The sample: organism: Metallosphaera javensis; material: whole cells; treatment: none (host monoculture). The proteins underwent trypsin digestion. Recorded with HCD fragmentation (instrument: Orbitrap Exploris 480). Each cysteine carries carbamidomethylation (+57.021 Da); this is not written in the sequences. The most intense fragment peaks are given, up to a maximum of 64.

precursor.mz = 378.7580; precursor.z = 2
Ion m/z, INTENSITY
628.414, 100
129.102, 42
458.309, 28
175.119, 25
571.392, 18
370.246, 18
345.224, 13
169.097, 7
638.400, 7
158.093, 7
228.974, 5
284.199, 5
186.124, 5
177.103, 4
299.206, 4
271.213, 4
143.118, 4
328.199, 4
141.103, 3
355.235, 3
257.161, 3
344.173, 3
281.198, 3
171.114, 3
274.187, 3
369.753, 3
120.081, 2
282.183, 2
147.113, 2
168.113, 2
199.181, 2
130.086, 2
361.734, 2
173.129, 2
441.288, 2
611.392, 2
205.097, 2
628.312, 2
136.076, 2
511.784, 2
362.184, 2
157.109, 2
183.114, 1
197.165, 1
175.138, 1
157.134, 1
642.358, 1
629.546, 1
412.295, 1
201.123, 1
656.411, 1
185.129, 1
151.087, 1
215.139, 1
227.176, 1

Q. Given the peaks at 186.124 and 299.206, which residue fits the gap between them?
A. The difference is 113.082, which corresponds to leucine or isoleucine (L/I), residue mass 113.084.

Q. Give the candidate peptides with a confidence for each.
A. KGILAVR (prob. 0.99)

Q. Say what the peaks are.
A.
175.119  y1
274.187  y2
345.224  y3
458.309  y4
571.392  y5
628.414  y6
186.124  b2
299.206  b3
412.295  b4
157.109  y1-H2O
158.093  y1-NH3
257.161  y2-NH3
328.199  y3-NH3
611.392  y6-NH3
168.113  b2-H2O
169.097  b2-NH3
281.198  b3-H2O
282.183  b3-NH3
271.213  a3
369.753  parent-H2O^2
370.246  parent-NH3^2
143.118  GI-CO internal
157.134  LA-CO internal
171.114  GI internal
185.129  LA internal
199.181  IL-CO internal
227.176  IL internal
284.199  GIL internal
355.235  GILA internal

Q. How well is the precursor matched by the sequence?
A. Theoretical m/z = 378.7582, thus error = -0.4 ppm.

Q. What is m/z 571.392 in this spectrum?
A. The annotation at m/z 571.392 is y5, which stands for the last 5 residues (ILAVR), charge 1+.

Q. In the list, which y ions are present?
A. y1, y2, y3, y4, y5 and y6.